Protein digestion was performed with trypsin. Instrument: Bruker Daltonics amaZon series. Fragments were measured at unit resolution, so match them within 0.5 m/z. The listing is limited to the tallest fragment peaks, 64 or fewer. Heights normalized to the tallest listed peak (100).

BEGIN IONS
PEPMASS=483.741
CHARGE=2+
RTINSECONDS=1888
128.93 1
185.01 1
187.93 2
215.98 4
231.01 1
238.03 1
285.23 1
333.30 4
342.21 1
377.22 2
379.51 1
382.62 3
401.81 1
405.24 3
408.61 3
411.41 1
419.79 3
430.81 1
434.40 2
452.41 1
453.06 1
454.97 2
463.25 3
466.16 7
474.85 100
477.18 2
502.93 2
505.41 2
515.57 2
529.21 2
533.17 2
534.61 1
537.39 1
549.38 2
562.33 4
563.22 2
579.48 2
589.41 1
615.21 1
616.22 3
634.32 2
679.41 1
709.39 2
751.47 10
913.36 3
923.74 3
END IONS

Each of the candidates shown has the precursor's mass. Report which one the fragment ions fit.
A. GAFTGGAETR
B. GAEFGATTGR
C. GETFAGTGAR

B fits best.

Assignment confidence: 99%
Ions assigned:
- y3, 333.30
- y4, 434.40
- y5, 505.41
- y6, 562.33
- y8^2, 419.79
- b4, 405.24
- b6, 533.17
- b7-H2O, 616.22
- prec-H2O^2, 474.85
- y6+i, 563.22